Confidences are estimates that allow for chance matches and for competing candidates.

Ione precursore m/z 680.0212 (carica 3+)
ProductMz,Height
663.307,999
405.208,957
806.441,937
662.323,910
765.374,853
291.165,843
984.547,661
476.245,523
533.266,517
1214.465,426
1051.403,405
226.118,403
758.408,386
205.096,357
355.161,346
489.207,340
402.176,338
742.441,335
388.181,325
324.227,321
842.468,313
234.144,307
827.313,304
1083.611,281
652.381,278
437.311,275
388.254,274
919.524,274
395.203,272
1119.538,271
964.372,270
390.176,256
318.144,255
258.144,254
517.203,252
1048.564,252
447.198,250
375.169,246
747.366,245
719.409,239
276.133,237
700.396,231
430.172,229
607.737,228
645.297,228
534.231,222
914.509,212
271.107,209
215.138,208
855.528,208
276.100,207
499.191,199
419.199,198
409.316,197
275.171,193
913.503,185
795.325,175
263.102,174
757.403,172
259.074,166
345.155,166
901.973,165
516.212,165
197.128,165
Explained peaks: 275.17 y2 +QK | 388.25 y3 +L | 719.41 y6 +AM[+15.9949]I | 806.44 y7 +S | 919.52 y8 +I | 1048.56 y9 +E | 258.14 b5^2 | 765.37 b7 +YS | 742.44 y7-CH4SO | 855.53 y8-CH4SO | 747.37 b7-H2O
Possible peptides: {"IGDKTYSPQEISAM[+15.9949]ILQK": "90%"}
Modified residues: oxidation on M14
Chemical formula: C89H148N22O30S
Theoretical neutral mass: 2037.0452 Da
Intensity explained: 19%
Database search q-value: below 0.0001
Taxon: Chlorobaculum tepidum
Precursor neutral mass: 2037.042 Da
Another precursor seems to contribute: WTYDFLYSHSDDDGYR, 3+, precursor 680.62. Ions: 395.20 y3 | 827.31 y7 | 964.37 y8 | 1051.40 y9 | 1214.47 y10

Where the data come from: Organism: Chlorobaculum tepidum TLS. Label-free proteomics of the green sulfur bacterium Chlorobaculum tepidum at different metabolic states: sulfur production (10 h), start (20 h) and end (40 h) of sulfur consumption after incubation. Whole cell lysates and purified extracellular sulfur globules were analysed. Sample details: material: whole cell lysate; time: 40 hours post incubation. Digest: trypsin. Spectra were acquired by HCD fragmentation.